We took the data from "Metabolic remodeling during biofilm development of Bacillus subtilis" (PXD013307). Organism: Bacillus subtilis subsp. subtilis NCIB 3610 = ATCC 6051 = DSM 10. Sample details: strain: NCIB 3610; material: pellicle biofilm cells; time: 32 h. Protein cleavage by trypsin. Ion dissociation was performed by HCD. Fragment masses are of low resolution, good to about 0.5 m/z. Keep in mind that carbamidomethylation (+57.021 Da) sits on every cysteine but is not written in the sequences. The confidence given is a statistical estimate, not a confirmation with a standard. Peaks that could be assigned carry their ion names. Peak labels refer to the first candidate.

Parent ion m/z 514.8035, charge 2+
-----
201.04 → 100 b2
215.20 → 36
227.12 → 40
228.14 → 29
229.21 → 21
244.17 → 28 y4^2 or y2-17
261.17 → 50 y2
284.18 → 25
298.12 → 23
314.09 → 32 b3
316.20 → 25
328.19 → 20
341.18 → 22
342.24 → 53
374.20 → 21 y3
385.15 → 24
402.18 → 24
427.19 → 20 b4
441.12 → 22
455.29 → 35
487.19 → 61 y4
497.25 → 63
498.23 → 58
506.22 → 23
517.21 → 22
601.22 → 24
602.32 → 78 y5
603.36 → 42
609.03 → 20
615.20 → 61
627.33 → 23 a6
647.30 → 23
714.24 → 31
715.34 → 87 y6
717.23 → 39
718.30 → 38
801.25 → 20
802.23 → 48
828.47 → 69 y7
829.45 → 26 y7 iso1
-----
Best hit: AEIIDLINK
Confidence in the match: 0.50
Lower-ranked matches: AEILDIINK (confidence 0.50)
Mass alone cannot separate the I and L versions.
Observed mass: 1027.592 Da